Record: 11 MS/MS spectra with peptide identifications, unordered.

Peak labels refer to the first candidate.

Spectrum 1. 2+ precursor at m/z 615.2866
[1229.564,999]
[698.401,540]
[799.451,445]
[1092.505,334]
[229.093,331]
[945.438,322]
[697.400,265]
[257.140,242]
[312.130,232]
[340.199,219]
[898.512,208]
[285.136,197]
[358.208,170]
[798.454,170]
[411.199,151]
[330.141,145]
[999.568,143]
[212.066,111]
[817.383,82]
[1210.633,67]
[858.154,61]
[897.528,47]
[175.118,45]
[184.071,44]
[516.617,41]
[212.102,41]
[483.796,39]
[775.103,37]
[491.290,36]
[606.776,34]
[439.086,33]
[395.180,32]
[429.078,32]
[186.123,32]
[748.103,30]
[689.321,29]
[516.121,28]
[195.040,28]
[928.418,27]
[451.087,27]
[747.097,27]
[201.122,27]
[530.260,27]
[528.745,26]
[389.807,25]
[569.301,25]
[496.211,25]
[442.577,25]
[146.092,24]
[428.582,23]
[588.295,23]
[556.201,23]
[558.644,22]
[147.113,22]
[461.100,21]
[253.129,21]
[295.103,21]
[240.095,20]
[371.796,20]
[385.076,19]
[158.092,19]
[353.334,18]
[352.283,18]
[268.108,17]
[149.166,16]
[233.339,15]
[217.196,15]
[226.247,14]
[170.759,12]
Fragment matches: parent = 1229.564 | y(8) = 1092.505 | y(7) = 945.438 | a(2) = 257.140 | b(2) = 285.136 | y(6) = 817.383 | y(1) = 175.118 | parent-NH3++ = 606.776 | b(3)-H2O = 395.180 | y(5) = 689.321 | y(7)-NH3 = 928.418 | y(1)-NH3 = 158.092
Candidates:
  HFQQQEQER, probability 99%
Calculated mass: 1228.5585 Da | Taxon: Homo sapiens | Precursor neutral mass: 1228.559 Da

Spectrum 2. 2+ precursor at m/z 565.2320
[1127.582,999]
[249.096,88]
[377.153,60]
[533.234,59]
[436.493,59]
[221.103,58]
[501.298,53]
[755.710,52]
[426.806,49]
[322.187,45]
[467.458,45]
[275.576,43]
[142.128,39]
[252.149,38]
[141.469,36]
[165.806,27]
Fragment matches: b(2) = 249.096 | b(3) = 377.153 | parent-CH4SO++ = 533.234 | a(2) = 221.103
Candidates:
  [Gln->pyro-Glu]-QHQNTM[Oxidation]EDK, probability 90%
Calculated mass: 1128.4506 Da | Taxon: Homo sapiens | Precursor neutral mass: 1128.449 Da

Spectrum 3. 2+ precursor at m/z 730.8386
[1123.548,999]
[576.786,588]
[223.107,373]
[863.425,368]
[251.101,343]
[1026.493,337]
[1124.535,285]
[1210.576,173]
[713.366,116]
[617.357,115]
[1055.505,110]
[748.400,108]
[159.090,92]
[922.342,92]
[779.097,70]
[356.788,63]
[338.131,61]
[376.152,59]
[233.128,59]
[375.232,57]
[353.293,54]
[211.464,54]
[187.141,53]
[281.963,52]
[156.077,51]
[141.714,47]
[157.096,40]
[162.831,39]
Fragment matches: y(9) = 1123.548 | a(2) = 223.107 | y(7) = 863.425 | b(2) = 251.101 | y(8) = 1026.493 | y(10) = 1210.576 | y(5) = 617.357 | y(6) = 748.400 | b(3) = 338.131 | internal PYD = 376.152 | y(3) = 375.232
Candidates:
  SYSPYDMLESIR, probability 99%
Calculated mass: 1459.6653 Da | Precursor neutral mass: 1459.663 Da

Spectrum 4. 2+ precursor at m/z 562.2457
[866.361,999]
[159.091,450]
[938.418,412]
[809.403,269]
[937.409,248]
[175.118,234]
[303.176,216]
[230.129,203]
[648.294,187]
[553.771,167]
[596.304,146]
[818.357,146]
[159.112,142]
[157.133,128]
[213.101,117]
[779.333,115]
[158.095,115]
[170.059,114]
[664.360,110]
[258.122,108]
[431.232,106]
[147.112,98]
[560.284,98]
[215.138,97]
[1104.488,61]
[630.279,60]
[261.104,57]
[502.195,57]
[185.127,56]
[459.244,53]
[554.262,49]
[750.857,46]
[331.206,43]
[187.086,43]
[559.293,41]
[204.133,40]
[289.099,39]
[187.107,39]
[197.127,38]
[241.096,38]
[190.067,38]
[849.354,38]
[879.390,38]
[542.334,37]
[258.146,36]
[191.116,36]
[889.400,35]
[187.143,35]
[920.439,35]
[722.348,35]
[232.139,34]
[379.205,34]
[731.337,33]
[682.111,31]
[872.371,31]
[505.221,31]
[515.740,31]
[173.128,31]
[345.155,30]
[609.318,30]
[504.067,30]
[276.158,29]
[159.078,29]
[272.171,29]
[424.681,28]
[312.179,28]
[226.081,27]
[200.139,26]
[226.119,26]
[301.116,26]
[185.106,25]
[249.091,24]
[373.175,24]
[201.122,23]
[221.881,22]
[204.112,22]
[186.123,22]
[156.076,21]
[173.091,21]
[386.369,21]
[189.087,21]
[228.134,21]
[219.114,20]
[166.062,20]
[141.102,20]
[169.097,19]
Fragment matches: y(7) = 866.361 | imm W = 159.091 | y(8) = 937.409 | y(1) = 175.118 | y(2) = 303.176 | a(2) = 230.129 | y(5) = 648.294 | y(6) = 779.333 | y(1)-NH3 = 158.095 | b(2) = 258.122 | y(5)-H2O = 630.279 | b(3) = 345.155 | internal AS = 159.078 | y(7)-H2O++ = 424.681
Candidates:
  WASMSEEQR, probability 99%
Calculated mass: 1122.4764 Da | Taxon: Homo sapiens | Precursor neutral mass: 1122.477 Da

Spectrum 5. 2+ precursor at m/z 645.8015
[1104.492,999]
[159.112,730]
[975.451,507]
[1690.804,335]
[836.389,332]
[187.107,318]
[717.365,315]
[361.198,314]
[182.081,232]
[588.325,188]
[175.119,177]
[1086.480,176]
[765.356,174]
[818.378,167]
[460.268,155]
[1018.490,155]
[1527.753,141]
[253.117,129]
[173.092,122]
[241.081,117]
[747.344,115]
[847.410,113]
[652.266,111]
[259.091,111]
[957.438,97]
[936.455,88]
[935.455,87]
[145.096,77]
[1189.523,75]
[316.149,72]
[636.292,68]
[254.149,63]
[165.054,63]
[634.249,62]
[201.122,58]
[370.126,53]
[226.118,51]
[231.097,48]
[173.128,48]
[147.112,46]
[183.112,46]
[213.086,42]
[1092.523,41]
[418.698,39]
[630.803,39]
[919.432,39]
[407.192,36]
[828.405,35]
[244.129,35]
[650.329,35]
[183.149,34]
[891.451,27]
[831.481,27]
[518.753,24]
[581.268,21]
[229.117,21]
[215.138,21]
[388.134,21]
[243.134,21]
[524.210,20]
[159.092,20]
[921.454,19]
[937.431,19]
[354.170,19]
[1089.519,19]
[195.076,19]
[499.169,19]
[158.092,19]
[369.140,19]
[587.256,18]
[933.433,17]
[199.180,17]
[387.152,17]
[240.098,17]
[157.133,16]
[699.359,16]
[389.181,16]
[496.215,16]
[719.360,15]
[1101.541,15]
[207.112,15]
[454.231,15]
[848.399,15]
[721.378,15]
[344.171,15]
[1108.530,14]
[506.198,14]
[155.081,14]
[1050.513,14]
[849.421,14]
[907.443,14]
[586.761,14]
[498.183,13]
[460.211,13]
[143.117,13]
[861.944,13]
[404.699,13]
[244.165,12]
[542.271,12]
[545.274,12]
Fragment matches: y(8) = 1104.492 | a(2) = 159.112 | y(7) = 975.451 | b(2) = 187.107 | y(5) = 717.365 | y(2) = 361.198 | y(4) = 588.325 | y(1) = 175.119 | y(8)-H2O = 1086.480 | y(3) = 460.268 | internal EE-H2O = 241.081 | internal EE = 259.091 | y(7)-H2O = 957.438 | b(3) = 316.149 | internal VE-CO = 201.122 | internal EEE-H2O = 370.126 | internal EE-CO = 231.097 | y(6)-H2O = 828.405 | internal VE = 229.117 | internal EEE = 388.134 | imm W = 159.092 | y(1)-NH3 = 158.092 | internal EEQ-H2O = 369.140 | internal EEQ = 387.152 | y(5)-H2O = 699.359 | y(2)-NH3 = 344.171
Candidates:
  SVEEEEQVWR, probability 99%
Calculated mass: 1289.5888 Da | Taxon: Homo sapiens | Precursor neutral mass: 1289.588 Da

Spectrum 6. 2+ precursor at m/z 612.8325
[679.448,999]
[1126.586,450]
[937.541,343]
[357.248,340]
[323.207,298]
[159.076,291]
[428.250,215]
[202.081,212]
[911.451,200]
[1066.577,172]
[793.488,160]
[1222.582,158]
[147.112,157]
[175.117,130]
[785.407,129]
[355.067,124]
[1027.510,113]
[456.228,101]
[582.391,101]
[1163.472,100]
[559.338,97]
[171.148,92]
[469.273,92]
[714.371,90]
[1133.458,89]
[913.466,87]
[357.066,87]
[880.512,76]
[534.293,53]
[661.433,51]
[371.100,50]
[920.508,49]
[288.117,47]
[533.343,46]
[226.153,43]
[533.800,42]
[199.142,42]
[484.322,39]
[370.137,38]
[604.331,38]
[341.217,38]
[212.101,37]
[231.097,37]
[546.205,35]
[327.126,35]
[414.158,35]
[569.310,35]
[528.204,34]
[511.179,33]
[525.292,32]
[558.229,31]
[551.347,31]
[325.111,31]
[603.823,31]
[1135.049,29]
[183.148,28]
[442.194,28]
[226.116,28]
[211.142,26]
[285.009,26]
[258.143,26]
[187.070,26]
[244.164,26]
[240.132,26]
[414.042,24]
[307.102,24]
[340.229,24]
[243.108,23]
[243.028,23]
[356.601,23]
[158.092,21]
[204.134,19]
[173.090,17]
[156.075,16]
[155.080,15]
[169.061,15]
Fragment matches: y(6) = 679.448 | y(9) = 937.541 | y(3) = 357.248 | internal PPK = 323.207 | b(2) = 159.076 | internal SN = 202.081 | y(10) = 1066.577 | y(7) = 793.488 | y(1) = 147.112 | y(5) = 582.391 | y(9)++ = 469.273 | y(8) = 880.512 | y(9)-NH3 = 920.508 | b(3) = 288.117 | internal PPKPL = 533.343 | internal PK = 226.153 | y(10)++ = 533.800 | internal NP = 212.101 | b(6) = 546.205 | b(4)-H2O = 327.126 | b(5)-H2O = 414.158 | y(11)++ = 569.310 | b(6)-H2O = 528.204 | y(10)-NH3++ = 525.292 | parent-H2O++ = 603.823 | internal PL-CO = 183.148 | internal PL = 211.142 | internal EG = 187.070 | y(6)++ = 340.229 | internal EG-H2O = 169.061
Candidates:
  SAEGSNPPKPLK, probability 99%
Calculated mass: 1223.6510 Da | Taxon: Homo sapiens | Precursor neutral mass: 1223.650 Da

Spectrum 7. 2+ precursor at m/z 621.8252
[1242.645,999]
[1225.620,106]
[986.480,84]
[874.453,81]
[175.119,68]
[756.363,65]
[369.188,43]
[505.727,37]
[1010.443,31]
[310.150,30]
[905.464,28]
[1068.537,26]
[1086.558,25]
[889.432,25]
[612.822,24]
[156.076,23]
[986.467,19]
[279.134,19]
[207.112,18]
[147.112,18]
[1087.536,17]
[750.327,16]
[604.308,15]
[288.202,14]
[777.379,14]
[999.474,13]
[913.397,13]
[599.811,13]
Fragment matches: parent = 1242.645 | y(8) = 874.453 | y(1) = 175.119 | b(3) = 369.188 | b(10) = 1068.537 | y(10) = 1086.558 | parent-H2O++ = 612.822
Candidates:
  RPDTTAPLTDR, probability 90%
Calculated mass: 1241.6364 Da | Taxon: Homo sapiens | Precursor neutral mass: 1241.636 Da

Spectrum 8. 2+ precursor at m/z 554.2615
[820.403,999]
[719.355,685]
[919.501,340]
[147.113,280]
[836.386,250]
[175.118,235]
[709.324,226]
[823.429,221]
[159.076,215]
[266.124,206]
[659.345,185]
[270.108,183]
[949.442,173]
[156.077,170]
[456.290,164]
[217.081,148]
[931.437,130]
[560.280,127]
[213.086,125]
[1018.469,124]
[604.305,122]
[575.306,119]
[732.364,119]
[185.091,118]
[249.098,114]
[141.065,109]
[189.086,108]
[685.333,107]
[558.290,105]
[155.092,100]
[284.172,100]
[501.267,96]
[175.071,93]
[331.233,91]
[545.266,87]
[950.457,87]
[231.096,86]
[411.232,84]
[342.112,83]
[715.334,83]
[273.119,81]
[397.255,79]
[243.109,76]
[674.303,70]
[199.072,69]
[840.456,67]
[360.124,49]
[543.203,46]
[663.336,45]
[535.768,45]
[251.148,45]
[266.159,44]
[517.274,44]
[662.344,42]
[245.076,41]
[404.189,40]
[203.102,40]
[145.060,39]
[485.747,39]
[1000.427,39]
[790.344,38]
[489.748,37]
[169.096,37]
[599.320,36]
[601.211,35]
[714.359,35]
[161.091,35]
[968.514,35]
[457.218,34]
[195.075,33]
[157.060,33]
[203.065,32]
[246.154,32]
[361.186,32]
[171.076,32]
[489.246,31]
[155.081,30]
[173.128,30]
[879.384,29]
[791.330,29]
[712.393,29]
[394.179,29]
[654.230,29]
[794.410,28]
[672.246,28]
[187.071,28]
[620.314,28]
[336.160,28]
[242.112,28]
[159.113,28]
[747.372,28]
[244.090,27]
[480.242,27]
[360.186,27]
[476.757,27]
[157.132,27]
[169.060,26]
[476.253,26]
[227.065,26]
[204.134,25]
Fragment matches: y(8) = 820.403 | y(7) = 719.355 | y(1) = 147.113 | b(2) = 159.076 | b(3)-H2O = 270.108 | y(9) = 949.442 | y(9)-H2O = 931.437 | y(10)-H2O = 1018.469 | y(5) = 575.306 | b(2)-H2O = 141.065 | y(3) = 331.233
Candidates:
  ASETGSDEAIK, probability 99%
Calculated mass: 1106.5091 Da | Taxon: Homo sapiens | Precursor neutral mass: 1106.508 Da

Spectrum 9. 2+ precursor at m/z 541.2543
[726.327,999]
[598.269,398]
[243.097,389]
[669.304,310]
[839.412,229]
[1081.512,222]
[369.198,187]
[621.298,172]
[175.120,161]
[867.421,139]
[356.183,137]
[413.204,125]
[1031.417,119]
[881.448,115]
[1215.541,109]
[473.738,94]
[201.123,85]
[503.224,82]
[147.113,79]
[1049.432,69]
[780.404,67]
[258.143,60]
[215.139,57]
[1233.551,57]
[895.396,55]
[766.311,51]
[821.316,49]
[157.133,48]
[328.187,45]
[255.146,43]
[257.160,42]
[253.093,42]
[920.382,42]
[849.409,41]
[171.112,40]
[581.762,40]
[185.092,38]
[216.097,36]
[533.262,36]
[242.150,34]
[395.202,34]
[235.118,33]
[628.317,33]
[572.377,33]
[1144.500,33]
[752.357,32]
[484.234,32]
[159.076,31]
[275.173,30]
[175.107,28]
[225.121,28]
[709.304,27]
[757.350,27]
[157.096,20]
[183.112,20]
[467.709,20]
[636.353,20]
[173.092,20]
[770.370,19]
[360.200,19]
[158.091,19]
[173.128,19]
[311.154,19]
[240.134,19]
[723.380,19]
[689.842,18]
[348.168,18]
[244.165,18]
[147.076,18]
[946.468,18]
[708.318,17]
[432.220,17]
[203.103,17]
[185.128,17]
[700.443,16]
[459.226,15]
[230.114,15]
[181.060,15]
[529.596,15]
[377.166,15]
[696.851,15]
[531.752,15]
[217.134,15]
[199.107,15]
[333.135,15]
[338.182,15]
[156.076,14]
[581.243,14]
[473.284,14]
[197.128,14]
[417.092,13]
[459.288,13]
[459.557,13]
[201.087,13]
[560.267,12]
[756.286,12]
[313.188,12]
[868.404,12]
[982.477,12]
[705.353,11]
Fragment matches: y(8) = 726.327 | y(6) = 598.269 | b(2) = 243.097 | y(7) = 669.304 | y(9) = 839.412 | y(3) = 369.198 | y(1) = 175.120 | b(3) = 356.183 | b(4) = 413.204 | a(3) = 328.187 | internal LG = 171.112 | internal LGA = 242.150 | b(5) = 484.234 | y(8)-NH3 = 709.304 | y(1)-NH3 = 158.091 | y(8)-H2O = 708.318 | y(6)-NH3 = 581.243
Candidates:
  [Acetyl]-AELGAGGDGHR, probability 99%
Calculated mass: 1080.4948 Da | Taxon: Homo sapiens | Precursor neutral mass: 1080.494 Da

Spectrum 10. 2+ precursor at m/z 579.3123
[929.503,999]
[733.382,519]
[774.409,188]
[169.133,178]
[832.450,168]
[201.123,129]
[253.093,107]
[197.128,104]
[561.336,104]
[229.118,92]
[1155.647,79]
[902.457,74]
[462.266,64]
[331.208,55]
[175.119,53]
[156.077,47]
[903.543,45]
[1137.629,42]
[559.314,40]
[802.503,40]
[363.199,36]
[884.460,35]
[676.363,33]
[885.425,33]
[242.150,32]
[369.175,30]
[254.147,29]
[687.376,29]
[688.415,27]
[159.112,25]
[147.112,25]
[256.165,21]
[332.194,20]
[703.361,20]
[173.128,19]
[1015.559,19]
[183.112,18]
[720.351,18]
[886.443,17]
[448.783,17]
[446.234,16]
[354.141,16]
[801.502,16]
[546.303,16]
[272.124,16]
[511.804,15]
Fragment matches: y(9) = 929.503 | y(7) = 733.382 | internal PV-CO = 169.133 | y(8) = 832.450 | a(2) = 201.123 | internal PV = 197.128 | y(5) = 561.336 | b(2) = 229.118 | y(4) = 462.266 | y(1) = 175.119 | y(3) = 363.199 | y(6) = 676.363 | internal PVGD = 369.175 | internal PVG = 254.147 | internal VGD = 272.124
Candidates:
  VEPVGDVVSTR, probability 99%
Calculated mass: 1156.6088 Da | Taxon: Homo sapiens | Precursor neutral mass: 1156.610 Da

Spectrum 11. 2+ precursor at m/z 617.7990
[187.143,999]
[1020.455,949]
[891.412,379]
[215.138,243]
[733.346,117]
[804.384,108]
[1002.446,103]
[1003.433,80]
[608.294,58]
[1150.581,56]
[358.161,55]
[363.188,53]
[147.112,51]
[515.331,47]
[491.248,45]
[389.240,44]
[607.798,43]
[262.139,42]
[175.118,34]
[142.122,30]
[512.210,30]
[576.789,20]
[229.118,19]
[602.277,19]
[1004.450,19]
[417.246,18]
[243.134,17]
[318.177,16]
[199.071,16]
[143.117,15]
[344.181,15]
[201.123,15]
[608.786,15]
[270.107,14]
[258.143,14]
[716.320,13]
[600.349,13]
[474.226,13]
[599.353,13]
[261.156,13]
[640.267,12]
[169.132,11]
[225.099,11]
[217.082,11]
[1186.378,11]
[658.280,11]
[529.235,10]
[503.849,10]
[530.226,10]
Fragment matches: a(2) = 187.143 | y(9) = 1020.455 | y(8) = 891.412 | b(2) = 215.138 | y(6) = 733.346 | y(7) = 804.384 | y(9)-H2O = 1002.446 | y(9)-NH3 = 1003.433 | y(3) = 363.188 | y(1) = 147.112 | y(4) = 491.248 | y(2) = 262.139 | y(5)-NH3 = 602.277 | internal IE = 243.134 | internal ES-H2O = 199.071 | b(3) = 344.181 | parent-H2O++ = 608.786 | y(6)-NH3 = 716.320 | y(4)-NH3 = 474.226 | internal ES = 217.082
Candidates:
  TIESANQQTDK, probability 99%
Calculated mass: 1233.5837 Da | Taxon: Homo sapiens | Precursor neutral mass: 1233.583 Da

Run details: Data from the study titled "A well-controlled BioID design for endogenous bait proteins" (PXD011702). The sample derives from Homo sapiens. The study develops a BioID proximity-labelling design for endogenous p53 in which a T2A-BirA* module is knocked into the TP53 locus and a base editor converts T2A cleavage into a p53-BirA* fusion, giving isogenic control and bait populations. Endogenous-design samples are compared with forced overexpression of p53-BirA* and parental controls by label-free quantification after doxorubicin treatment, in biological triplicate. The sample was digested using trypsin. Instrument used: Q Exactive. Multiply charged fragments may be listed at their singly charged m/z, since the data were charge-deconvoluted.